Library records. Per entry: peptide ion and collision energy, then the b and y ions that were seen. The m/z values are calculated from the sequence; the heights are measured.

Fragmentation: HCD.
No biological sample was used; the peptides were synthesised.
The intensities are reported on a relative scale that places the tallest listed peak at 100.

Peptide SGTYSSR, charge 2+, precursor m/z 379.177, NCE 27
145.061	18	b2
175.119	13	y1
246.108	12	b3
256.627	6	y4²⁺
262.151	10	y2
307.151	3	y5²⁺
349.183	100	y3
512.246	98	y4
613.294	38	y5
670.315	20	y6

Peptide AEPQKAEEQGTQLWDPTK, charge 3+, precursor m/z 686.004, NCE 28
147.113	24	y1
173.110	5	y3²⁺
201.087	61	b2
345.213	100	y3
426.198	8	b4
460.240	29	y4
554.293	9	b5
587.299	7	y10²⁺
646.320	59	y5
649.305	6	b12²⁺
754.373	7	b7
759.404	42	y6
815.907	14	y14²⁺
887.462	25	y7
928.463	74	y16²⁺
988.510	14	y8
1045.531	23	y9
1502.712	7	y13

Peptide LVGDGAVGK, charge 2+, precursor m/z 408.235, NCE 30
147.113	10	y1
204.134	17	y2
213.160	19	b2
270.181	1	b3
303.203	11	y3
374.240	3	y4
431.261	12	y5
546.288	8	y6
603.310	100	y7
702.378	18	y8

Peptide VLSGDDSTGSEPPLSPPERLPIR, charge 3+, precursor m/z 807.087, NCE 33
175.119	9	y1
213.160	16	b2
300.192	4	b3
385.256	3	y3
489.298	12	y8²⁺
532.814	5	y9²⁺
637.883	8	y11²⁺
654.441	3	y5
686.409	100	y12²⁺
750.930	9	y13²⁺
794.446	11	y14²⁺
822.957	38	y15²⁺
873.481	28	y16²⁺
916.997	32	y17²⁺
974.510	19	y18²⁺
977.589	4	y8
1032.024	8	y19²⁺
1060.535	17	y20²⁺
1104.051	54	y21²⁺
1160.593	4	y22²⁺
1371.811	2	y12

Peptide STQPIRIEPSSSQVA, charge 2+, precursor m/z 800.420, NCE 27
189.087	7	b2
189.123	19	y2
317.146	13	b3
404.214	6	y4
491.246	4	y5
527.282	5	b5
598.817	12	b11²⁺
642.333	22	b12²⁺
642.351	22	y12²⁺
675.331	39	y7
683.383	7	b6
706.362	56	b13²⁺
755.897	72	b14²⁺
796.468	10	b7
925.510	100	b8
1073.559	8	y10
1109.595	11	b10
1196.627	13	b11
1283.695	42	y12
1411.718	23	b13

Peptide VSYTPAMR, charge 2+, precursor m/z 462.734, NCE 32
175.119	18	y1
187.108	20	b2
237.628	18	y4²⁺
288.152	1	y5²⁺
306.159	2	y2
377.197	4	y3
451.219	1	b4
474.249	100	y4
575.297	41	y5
738.360	72	y6
825.392	81	y7

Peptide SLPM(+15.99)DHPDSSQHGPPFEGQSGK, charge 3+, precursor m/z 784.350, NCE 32
201.123	28	b2
291.166	48	y3
473.735	59	y9²⁺
476.246	27	y5
570.775	42	y11²⁺
827.876	93	y16²⁺
849.410	63	y8
896.406	40	y17²⁺
946.463	95	y9
953.919	28	y18²⁺
1003.484	100	y10
1075.964	68	y20²⁺
1140.543	35	y11

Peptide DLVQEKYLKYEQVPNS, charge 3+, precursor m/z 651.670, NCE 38
106.050	25	y1
220.093	26	y2
229.118	100	b2
317.146	89	y3
328.187	28	b3
416.214	2	y4
456.245	7	b4
585.288	11	b5
640.848	2	b10²⁺
705.369	5	b11²⁺
713.383	3	b6
769.398	4	b12²⁺
818.933	1	b13²⁺
876.446	14	b7
924.481	3	b15²⁺
989.530	12	b8

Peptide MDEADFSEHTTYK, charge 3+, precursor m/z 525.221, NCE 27
147.113	6	y1
247.075	23	b2
310.176	5	y2
325.169	4	y5²⁺
376.117	5	b3
411.224	3	y3
433.206	5	y7²⁺
506.740	14	y8²⁺
512.271	6	y4
564.254	16	y9²⁺
599.772	38	y10²⁺
649.330	7	y5
664.294	39	y11²⁺
721.807	100	y12²⁺
778.373	7	y6
865.405	18	y7
1012.473	10	y8
1127.500	10	y9
1198.537	5	y10